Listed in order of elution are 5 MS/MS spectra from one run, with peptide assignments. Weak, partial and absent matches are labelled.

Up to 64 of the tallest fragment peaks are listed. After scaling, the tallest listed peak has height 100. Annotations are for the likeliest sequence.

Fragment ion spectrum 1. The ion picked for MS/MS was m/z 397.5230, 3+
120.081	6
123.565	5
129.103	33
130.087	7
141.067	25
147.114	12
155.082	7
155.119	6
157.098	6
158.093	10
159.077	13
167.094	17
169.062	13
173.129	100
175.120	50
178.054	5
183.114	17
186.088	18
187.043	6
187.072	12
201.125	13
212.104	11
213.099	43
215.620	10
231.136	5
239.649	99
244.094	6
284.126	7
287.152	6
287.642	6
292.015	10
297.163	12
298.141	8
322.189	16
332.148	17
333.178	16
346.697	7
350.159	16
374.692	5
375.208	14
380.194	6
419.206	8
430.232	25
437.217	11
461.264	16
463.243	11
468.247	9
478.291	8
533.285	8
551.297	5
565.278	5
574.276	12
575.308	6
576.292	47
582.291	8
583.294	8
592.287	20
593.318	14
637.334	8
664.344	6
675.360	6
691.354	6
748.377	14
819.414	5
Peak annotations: 213.099 = y(1) +H[Carbamidomethyl], 350.159 = y(2) +H, 463.243 = y(3) +I, 592.287 = y(4) +E, 691.354 = y(5) +V, 748.377 = y(6) +G, 374.692 = y(6)^2+, 819.414 = y(7) +A, 186.088 = b(2) +AN, 332.148 = y(2)-18, 574.276 = y(4)-18, 287.642 = y(4)-18^2+, 169.062 = b(2)-17, 158.093 = a(2)
Best hit: ANADAGVEIHH[Carbamidomethyl]
Posterior probability: 85%
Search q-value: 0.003
Neutral mass: 1189.547 Da

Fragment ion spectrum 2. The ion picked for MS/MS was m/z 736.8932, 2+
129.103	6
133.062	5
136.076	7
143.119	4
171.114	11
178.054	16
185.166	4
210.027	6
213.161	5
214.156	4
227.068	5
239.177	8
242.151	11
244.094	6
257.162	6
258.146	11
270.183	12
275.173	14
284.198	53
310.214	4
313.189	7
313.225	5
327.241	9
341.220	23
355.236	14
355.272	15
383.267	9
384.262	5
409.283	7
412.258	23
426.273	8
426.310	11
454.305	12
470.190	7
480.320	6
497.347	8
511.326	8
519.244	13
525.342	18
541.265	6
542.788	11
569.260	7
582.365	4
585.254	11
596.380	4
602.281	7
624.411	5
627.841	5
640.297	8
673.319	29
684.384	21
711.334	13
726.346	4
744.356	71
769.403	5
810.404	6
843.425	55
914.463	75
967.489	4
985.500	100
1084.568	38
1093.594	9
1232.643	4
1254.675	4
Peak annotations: -
Best hit: unidentified
Neutral mass: 1471.772 Da

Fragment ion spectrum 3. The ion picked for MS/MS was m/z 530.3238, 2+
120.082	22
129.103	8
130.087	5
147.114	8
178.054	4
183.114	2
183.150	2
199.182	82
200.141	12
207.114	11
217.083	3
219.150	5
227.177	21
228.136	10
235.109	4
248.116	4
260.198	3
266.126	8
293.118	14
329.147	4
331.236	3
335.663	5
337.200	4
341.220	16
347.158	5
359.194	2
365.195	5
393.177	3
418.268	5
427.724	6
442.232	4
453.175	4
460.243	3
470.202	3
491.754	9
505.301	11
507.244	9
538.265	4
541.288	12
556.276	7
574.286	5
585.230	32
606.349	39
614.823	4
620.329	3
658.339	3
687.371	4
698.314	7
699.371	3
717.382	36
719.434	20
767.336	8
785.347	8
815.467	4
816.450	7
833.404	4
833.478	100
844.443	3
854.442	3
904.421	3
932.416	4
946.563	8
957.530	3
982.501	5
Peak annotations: 147.114 = y(1) +K, 260.198 = y(2) +I, 331.236 = y(3) +A, 418.268 = y(4) +S, 505.301 = y(5) +S, 606.349 = y(6) +T, 719.434 = y(7) +I, 833.478 = y(8) +N, 946.563 = y(9) +I, 227.177 = b(2) +LI, 341.220 = b(3) +N, 129.103 = y(1)-18, 130.087 = y(1)-17, 815.467 = y(8)-18, 816.450 = y(8)-17, 199.182 = a(2), 200.141 = IN-28 internal, 228.136 = IN internal, 347.158 = TSSA internal, 359.194 = SSAI internal
Best hit: LINITSSAIK
Posterior probability: 99%
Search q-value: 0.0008
Neutral mass: 1058.633 Da
Specificity: one end was not made by the enzyme

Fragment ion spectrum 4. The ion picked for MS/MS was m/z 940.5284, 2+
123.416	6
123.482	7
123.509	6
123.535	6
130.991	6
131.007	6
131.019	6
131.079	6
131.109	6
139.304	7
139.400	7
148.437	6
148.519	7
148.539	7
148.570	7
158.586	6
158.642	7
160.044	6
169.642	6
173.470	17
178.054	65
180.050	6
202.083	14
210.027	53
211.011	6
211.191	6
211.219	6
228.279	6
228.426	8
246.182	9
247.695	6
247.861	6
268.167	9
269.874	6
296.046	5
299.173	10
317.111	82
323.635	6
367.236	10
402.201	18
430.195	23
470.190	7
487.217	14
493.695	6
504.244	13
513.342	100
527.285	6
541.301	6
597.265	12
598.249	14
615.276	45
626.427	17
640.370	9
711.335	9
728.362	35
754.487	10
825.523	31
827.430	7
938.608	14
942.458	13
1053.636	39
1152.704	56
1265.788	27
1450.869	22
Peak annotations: 246.182 = y(2) +VK, 513.342 = y(5) +PAV, 626.427 = y(6) +I, 754.487 = y(7) +Q, 825.523 = y(8) +A, 938.608 = y(9) +I, 1053.636 = y(10) +D, 1152.704 = y(11) +V, 1265.788 = y(12) +I, 1450.869 = y(14) +GQ, 202.083 = b(2) +[Carbamidomethyl]-SG, 317.111 = b(3) +D, 430.195 = b(4) +I, 487.217 = b(5) +G, 615.276 = b(6) +Q, 728.362 = b(7) +I, 827.430 = b(8) +V, 942.458 = b(9) +D, 597.265 = b(6)-18, 598.249 = b(6)-17, 711.335 = b(7)-17, 402.201 = a(4), 268.167 = PAV internal, 299.173 = IGQ internal, 367.236 = PAVV internal
Best hit: [Carbamidomethyl]-SGDIGQIVDIAQIPAVVK
Posterior probability: 65%
Neutral mass: 1879.042 Da

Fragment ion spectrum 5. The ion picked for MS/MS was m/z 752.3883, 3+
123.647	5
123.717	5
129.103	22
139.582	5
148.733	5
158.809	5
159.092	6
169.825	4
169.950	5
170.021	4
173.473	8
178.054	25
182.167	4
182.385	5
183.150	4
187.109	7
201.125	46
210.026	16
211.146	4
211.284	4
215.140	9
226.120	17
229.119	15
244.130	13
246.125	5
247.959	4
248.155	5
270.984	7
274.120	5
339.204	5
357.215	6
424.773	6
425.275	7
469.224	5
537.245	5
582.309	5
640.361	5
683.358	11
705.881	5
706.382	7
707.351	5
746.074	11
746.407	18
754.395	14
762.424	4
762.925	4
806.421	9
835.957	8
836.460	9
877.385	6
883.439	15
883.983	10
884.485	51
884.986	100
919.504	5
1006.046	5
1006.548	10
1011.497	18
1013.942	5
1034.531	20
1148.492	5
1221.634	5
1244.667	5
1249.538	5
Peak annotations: 469.224 = y(3) +MYR, 582.309 = y(4) +L, 683.358 = y(5) +T, 754.395 = y(6) +A, 883.439 = y(7) +E, 1011.497 = y(8) +Q, 1221.634 = y(10) +PL, 229.119 = b(2) +DI, 806.421 = b(7), 919.504 = b(8) +L, 1034.531 = b(9) +D, 1244.667 = b(11) +PL, 201.125 = a(2), 339.204 = PLQ internal, 537.245 = H[Carbamidomethyl]NLD internal
Best hit: DIVGIH[Carbamidomethyl]NLDPLQEATLMYR
Posterior probability: 70%
Neutral mass: 2254.143 Da

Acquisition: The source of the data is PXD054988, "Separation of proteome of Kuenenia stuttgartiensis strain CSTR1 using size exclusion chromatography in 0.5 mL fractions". Species sampled: Candidatus Kuenenia stuttgartensis. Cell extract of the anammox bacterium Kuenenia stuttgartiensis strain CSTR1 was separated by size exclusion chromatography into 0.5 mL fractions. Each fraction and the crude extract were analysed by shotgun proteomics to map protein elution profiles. Conditions of this sample: run type: fraction series; strain: CSTR1; material: cell extract; extract: size exclusion fraction F18 (0.5 mL); fraction: F18. Digestion: trypsin. MS/MS on Orbitrap Fusion, fragmentation by HCD.